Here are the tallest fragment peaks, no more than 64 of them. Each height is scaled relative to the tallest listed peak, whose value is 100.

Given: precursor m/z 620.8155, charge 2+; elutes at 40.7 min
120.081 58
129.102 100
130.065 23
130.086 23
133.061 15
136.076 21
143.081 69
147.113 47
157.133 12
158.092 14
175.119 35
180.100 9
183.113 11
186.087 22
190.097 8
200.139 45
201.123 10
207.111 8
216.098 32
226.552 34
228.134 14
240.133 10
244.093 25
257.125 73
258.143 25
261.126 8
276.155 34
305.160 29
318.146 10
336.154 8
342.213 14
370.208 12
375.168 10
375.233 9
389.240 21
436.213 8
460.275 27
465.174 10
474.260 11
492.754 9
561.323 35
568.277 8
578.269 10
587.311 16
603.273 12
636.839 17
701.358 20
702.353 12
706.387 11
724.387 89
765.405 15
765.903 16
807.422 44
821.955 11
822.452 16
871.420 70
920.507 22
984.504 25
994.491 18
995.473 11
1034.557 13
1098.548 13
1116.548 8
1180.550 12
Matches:
* AANLM(ox)YTAIEK | firm
Modified residues: oxidation on M5 | Theoretical neutral mass: 1239.6169 Da | Precursor error: -0.4 ppm | Cleavages seen: 9 of 10 | From protein: Phosphate transport regulator related to PhoU (Ferpe_0820, H9UBP3) | Residues: 28-38 | Taxon: Fervidobacterium pennivorans | Stretches of unproven order: none
Identified fragments: y1-H2O+ = 129.102 | y1-NH3+ = 130.086 | immonium Y = 136.076 | b2+ = 143.081 | y1+ = 147.113 | int. AN-CO = 158.092 | int. AN = 186.087 | int. NL-CO = 200.139 | int. NL = 228.134 | b3+ = 257.125 | y2-H2O+ = 258.143 | int. LM(ox) = 261.126 | y2+ = 276.155 | int. YTA-H2O = 318.146 | int. YTA = 336.154 | a4+ = 342.213 | b4+ = 370.208 | int. NLM(ox) = 375.168 | y3+ = 389.240 | y7++ = 436.213 | y4+ = 460.275 | y8++ = 492.754 | y5+ = 561.323 | y6+ = 724.387 | y7-CH4SO+ = 807.422 | y7+ = 871.420 | y8-CH4SO+ = 920.507 | y8+ = 984.504 | y9+ = 1098.548

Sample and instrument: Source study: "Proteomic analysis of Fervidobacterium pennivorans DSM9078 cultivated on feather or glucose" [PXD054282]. Sample organism: Fervidobacterium pennivorans DSM 9078. Sample details: strain: DSM 9078; genome: CP003260. The proteins were cleaved with trypsin. Instrument for these spectra: Orbitrap Exploris 480.